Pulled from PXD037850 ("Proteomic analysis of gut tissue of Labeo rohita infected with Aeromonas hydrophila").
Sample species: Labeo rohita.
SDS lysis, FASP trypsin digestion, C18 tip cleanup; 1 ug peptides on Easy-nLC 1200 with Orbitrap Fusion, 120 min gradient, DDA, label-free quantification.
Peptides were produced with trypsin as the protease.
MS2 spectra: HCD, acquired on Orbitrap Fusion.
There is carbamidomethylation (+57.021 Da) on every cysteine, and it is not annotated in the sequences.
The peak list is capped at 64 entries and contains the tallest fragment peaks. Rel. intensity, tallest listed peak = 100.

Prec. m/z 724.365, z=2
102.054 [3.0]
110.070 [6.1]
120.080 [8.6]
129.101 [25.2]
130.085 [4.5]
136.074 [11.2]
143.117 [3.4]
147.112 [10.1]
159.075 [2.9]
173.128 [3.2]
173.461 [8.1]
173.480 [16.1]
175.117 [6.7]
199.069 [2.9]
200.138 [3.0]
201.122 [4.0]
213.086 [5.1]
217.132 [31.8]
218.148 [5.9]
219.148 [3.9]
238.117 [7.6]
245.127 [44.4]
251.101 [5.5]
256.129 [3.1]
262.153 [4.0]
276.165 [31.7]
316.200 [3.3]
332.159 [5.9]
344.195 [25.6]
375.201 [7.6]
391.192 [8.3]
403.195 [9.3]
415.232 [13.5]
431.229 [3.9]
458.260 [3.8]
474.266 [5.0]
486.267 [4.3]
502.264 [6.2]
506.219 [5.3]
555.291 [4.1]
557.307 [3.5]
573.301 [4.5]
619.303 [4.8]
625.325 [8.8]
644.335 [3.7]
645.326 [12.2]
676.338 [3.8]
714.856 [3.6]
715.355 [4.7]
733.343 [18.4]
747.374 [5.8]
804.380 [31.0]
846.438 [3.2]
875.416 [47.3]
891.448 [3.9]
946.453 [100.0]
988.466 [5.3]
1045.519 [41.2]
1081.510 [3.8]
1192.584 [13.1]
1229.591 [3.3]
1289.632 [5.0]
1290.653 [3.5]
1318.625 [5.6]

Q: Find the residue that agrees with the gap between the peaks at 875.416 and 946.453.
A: The spacing of 71.037 matches alanine (A), whose residue mass is 71.037.

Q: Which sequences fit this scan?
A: ASPFVAAANIDDTR [confident]

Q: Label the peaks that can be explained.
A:
| m/z | ion |
|---|---|
| 120.080 | imm(F) |
| 159.075 | b2 |
| 175.117 | y1 |
| 217.132 | PF-CO internal |
| 238.117 | b3-H2O |
| 245.127 | PF internal |
| 256.129 | b3 |
| 276.165 | y2 |
| 332.159 | SPF internal |
| 344.195 | PFV internal |
| 375.201 | a4 |
| 391.192 | y3 |
| 403.195 | b4 |
| 415.232 | PFVA internal |
| 431.229 | SPFV internal |
| 474.266 | a5 |
| 486.267 | PFVAA internal |
| 502.264 | b5 |
| 506.219 | y4 |
| 555.291 | b6-H2O |
| 557.307 | PFVAAA internal |
| 573.301 | b6 |
| 619.303 | y5 |
| 644.335 | b7 |
| 645.326 | y12 2+ |
| 715.355 | prec-H2O 2+ |
| 733.343 | y6 |
| 804.380 | y7 |
| 875.416 | y8 |
| 946.453 | y9 |
| 1045.519 | y10 |
| 1192.584 | y11 |
| 1289.632 | y12 |

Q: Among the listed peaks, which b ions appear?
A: b2, b3, b4, b5, b6 and b7.

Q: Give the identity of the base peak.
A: m/z 946.453 is y9: the last 9 residues (AAANIDDTR), charge 1+.